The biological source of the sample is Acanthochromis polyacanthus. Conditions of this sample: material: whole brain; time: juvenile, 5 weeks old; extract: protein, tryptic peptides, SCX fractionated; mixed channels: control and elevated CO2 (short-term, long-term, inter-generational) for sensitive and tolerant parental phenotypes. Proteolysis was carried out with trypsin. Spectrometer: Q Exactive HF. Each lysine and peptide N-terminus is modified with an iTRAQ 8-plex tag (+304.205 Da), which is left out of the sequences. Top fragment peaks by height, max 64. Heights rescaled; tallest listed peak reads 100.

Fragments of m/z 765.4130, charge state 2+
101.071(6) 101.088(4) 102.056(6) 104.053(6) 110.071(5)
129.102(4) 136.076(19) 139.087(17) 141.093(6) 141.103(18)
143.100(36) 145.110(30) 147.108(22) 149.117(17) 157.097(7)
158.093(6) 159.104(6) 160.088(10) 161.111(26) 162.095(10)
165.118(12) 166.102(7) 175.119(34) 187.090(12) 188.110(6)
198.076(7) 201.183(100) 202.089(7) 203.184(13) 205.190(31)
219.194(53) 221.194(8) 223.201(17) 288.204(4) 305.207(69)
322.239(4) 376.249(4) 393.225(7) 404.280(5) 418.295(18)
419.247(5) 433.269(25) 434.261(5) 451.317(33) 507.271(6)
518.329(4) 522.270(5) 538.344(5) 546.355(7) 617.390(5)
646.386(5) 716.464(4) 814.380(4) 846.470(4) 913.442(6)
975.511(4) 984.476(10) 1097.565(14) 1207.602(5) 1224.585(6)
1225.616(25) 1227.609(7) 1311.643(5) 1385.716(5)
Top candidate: QLAVYEEFAR (prob. 0.99)
Mods: only the fixed ones; Chemical formula: C63[13C]7H108N17[15N]O20; Error: -5.1 ppm; Matched intensity: 18%; Protein: CCR4-NOT transcription complex subunit 1 (A0A3Q1EI49); Protein positions: 1565-1574; Organism: Acanthochromis polyacanthus; Observed mass: 1528.811 Da
Matched peaks: immonium Q at 101.07 | immonium E at 102.06 | immonium Y at 136.08 | y1-17 at 158.09 | y1 at 175.12 | y3 at 393.23 | b1 at 433.27 | y4 at 522.27 | b2 at 546.36 | b3 at 617.39 | b4 at 716.46 | y6 at 814.38 | y7 at 913.44 | y8 at 984.48 | y9 at 1097.57